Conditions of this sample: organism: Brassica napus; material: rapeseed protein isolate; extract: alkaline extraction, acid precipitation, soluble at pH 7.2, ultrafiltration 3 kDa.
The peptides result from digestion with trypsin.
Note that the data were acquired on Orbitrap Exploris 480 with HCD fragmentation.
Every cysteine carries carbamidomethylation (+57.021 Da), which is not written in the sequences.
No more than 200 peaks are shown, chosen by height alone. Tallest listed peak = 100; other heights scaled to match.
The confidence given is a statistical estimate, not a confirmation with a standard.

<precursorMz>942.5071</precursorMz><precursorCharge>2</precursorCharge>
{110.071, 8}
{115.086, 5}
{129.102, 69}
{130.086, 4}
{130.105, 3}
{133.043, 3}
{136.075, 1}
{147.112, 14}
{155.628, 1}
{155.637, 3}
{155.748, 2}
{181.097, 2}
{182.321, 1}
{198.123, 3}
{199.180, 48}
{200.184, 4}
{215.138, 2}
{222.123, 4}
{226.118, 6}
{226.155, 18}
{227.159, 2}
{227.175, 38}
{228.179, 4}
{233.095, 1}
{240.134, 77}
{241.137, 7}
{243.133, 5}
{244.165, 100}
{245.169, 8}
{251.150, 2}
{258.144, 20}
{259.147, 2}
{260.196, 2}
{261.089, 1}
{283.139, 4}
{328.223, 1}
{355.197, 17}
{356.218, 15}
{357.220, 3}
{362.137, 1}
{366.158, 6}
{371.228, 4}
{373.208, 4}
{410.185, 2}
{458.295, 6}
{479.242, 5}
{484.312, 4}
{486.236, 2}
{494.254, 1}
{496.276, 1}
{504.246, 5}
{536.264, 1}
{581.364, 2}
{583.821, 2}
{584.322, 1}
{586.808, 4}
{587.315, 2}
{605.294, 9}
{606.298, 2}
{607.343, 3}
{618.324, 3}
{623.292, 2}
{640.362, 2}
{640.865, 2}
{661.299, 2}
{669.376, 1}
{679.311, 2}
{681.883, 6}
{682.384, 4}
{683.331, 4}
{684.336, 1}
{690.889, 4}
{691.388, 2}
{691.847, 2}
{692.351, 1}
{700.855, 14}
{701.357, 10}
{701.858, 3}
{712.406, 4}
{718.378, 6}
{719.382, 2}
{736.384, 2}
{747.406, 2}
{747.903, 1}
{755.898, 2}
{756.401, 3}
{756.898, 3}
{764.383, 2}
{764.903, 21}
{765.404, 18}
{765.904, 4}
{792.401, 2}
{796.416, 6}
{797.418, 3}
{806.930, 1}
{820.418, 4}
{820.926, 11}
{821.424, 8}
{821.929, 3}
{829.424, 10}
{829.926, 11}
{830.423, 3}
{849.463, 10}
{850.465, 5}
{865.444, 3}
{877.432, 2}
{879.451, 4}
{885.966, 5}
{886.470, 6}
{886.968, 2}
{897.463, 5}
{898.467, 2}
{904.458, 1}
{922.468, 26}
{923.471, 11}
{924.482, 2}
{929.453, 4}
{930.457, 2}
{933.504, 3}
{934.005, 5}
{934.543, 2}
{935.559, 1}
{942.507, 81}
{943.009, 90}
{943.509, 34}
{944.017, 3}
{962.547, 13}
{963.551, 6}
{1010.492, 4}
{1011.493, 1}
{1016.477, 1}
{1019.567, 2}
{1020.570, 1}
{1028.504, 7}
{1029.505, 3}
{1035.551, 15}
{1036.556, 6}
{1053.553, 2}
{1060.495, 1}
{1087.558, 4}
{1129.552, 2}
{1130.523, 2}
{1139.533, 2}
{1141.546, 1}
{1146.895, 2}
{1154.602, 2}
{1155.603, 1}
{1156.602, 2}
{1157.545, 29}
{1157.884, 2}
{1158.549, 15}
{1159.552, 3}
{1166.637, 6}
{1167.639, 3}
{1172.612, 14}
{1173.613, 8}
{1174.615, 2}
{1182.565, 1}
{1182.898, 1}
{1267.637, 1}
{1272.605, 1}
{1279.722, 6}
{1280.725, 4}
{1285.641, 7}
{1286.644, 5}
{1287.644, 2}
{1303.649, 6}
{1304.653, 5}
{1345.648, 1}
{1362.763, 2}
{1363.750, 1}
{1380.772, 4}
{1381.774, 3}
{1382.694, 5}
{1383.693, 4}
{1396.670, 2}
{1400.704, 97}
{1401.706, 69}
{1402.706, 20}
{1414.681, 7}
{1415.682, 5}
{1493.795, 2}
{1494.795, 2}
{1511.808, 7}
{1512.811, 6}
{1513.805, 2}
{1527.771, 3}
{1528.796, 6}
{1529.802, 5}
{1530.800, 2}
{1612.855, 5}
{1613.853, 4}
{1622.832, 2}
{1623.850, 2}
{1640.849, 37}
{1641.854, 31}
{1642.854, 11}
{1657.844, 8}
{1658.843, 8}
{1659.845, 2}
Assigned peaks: 110.07 [immonium H]; 129.10 [y1-H2O]; 130.09 [y1-NH3]; 130.11 [y1-H2O isotope]; 147.11 [y1]; 199.18 [a2]; 200.18 [a2 isotope]; 215.14 [internal-LT]; 226.16 [y2-H2O]; 227.16 [y2-H2O isotope]; 227.18 [b2]; 228.18 [b2 isotope]; 233.10 [internal-TM]; 240.13 [internal-EK-H2O]; 241.14 [internal-EK-H2O isotope]; 243.13 [internal-IE]; 244.17 [y2]; 245.17 [y2 isotope]; 251.15 [internal-HI]; 258.14 [internal-EK]; 259.15 [internal-EK isotope]; 261.09 [internal-ME]; 328.22 [a3]; 355.20 [y3-H2O]; 356.22 [b3]; 357.22 [b3 isotope]; 362.14 [internal-TME]; 366.16 [internal-PMH]; 371.23 [internal-IEK]; 373.21 [y3]; 479.24 [internal-PMHI]; 484.31 [b4]; 486.24 [y4-H2O]; 494.25 [internal-KPMH]; 504.25 [y4]; 536.26 [internal-PMHIG]; 581.36 [b5]; 583.82 [b10++]; 584.32 [b10++ isotope]; 586.81 [y10++]; 587.32 [y10++ isotope]; 605.29 [y5]; 606.30 [y5 isotope]; 640.36 [b11++]; 640.87 [b11++ isotope]; 681.88 [b12-H2O++]; 682.38 [b12-H2O++ isotope]; 683.33 [internal-PMHIGF]; 684.34 [internal-PMHIGF isotope]; 690.89 [b12++]; 691.39 [b12++ isotope]; 691.85 [y12-H2O++]; 692.35 [y12-H2O++ isotope]; 700.86 [y12++]; 701.36 [y12++ isotope]; 701.86 [y12++ 2nd isotope]; 712.41 [b6]; 718.38 [y6]; 719.38 [y6 isotope]; 747.41 [b13-H2O++]; 747.90 [b13-H2O++ isotope]; 755.90 [y13-H2O++]; 756.40 [b13++]; 756.90 [b13++ isotope]; 764.90 [y13++]; 765.40 [y13++ isotope]; 765.90 [y13++ 2nd isotope]; 820.42 [y14-H2O++]; 820.93 [b14++]; 821.42 [b14++ isotope]; 821.93 [b14++ 2nd isotope]; 829.42 [y14++]; 829.93 [y14++ isotope]; 830.42 [y14++ 2nd isotope]; 849.46 [b7]; 850.47 [b7 isotope]; 865.44 [y7]; 885.97 [y15++]; 886.47 [y15++ isotope]; 886.97 [y15++ 2nd isotope]; 904.46 [y8-H2O]; 922.47 [y8]; 923.47 [y8 isotope]; 924.48 [y8 2nd isotope]; 933.50 [precursor-H2O++]; 934.01 [precursor-H2O++ isotope]; 942.51 [precursor++]; 943.01 [precursor++ isotope]; 943.51 [precursor++ 2nd isotope]; 944.02 [precursor++ 3rd isotope]; 962.55 [b8]; 963.55 [b8 isotope]; 1019.57 [b9]; 1020.57 [b9 isotope]; 1035.55 [y9]; 1036.56 [y9 isotope]; 1154.60 [y10-H2O]; 1155.60 [y10-H2O isotope]; 1156.60 [y10-H2O 2nd isotope]; 1166.64 [b10]; 1167.64 [b10 isotope]; 1172.61 [y10]; 1173.61 [y10 isotope]; 1174.62 [y10 2nd isotope]; 1279.72 [b11]; 1280.73 [b11 isotope]; 1285.64 [y11-H2O]; 1286.64 [y11-H2O isotope]; 1287.64 [y11-H2O 2nd isotope]; 1303.65 [y11]; 1304.65 [y11 isotope]; 1362.76 [b12-H2O]; 1380.77 [b12]; 1381.77 [b12 isotope]; 1382.69 [y12-H2O]; 1383.69 [y12-H2O isotope]; 1400.70 [y12]; 1401.71 [y12 isotope]; 1402.71 [y12 2nd isotope]; 1493.80 [b13-H2O]; 1494.80 [b13-H2O isotope]; 1511.81 [b13]; 1512.81 [b13 isotope]; 1513.81 [b13 2nd isotope]; 1528.80 [y13]; 1529.80 [y13 isotope]; 1530.80 [y13 2nd isotope]; 1612.86 [a14]; 1613.85 [a14 isotope]; 1622.83 [b14-H2O]; 1640.85 [b14]; 1641.85 [b14 isotope]; 1642.85 [b14 2nd isotope]; 1657.84 [y14]; 1658.84 [y14 isotope]; 1659.85 [y14 2nd isotope]
Putative peptide: IIEKPMHIGFLTMEPK, 0.99
Modified residues: none
Elemental formula: C87H142N20O22S2
Monoisotopic mass: 1883.0049 Da
Mass error: -2.8 ppm
Bonds covered: 15 of 15
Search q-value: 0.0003
Neutral mass: 1883.000 Da
Stretches of unproven order: none